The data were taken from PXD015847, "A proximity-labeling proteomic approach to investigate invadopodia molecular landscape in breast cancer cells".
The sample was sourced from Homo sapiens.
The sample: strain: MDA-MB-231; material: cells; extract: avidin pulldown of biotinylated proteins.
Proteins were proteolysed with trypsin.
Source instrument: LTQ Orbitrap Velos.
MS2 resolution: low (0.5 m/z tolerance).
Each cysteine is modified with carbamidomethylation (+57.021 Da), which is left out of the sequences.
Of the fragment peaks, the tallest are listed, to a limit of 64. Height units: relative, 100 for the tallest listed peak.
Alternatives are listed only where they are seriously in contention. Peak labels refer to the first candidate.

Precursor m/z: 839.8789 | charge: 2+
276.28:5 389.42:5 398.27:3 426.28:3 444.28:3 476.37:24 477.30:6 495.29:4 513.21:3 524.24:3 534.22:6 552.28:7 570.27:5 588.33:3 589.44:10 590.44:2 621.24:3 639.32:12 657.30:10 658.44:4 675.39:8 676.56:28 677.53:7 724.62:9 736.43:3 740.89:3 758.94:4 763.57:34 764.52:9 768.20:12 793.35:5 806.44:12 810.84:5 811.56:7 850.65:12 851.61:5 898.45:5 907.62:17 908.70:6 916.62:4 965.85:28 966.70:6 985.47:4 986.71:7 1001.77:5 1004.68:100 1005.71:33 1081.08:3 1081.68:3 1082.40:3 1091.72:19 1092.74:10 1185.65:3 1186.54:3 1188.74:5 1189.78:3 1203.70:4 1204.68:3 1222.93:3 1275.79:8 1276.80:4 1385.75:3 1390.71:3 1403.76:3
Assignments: 1004.68 y10, 763.57 y7, 1005.71 y10 isotope, 676.56 y6, 476.37 y4, 1091.72 y11, 907.62 y9, 768.20 y16++, 850.65 y8, 589.44 y5, 657.30 b8-H2O, 1092.74 y11 isotope, 724.62 y15++, 764.52 y7 isotope, 675.39 b8, 1275.79 y13, 677.53 y6 isotope, 986.71 y10-H2O, 908.70 y9 isotope, 477.30 y4 isotope, 898.45 b11-H2O, 851.61 y8 isotope, 389.42 y3, 1188.74 y12, 570.27 b7-H2O, 276.28 y2, 1203.70 b14, 1276.80 y13 isotope, 985.47 b12-H2O, 1185.65 b14-H2O, 588.33 b7, 1385.75 b16-H2O, 1186.54 b14-H2O isotope, 1390.71 y14, 1189.78 y12 isotope, 1204.68 b14 isotope, 1403.76 b16, 590.44 y5 isotope
Peptide: GSSGDSD(-h2o)SPGSSSLSLTR
Match confidence: 0.70
Could also be: GSSGDS(-h2o)DSPGSSSLSLTR [0.10]; GSSGD(-h2o)SDSPGSSSLSLTR [0.05]
Same sequence; the site is what is uncertain.
Protein: SH3 and PX domain-containing protein 2A (SH3PXD2A, Q5TCZ1) | Taxon: Homo sapiens | Precursor neutral mass: 1677.743 Da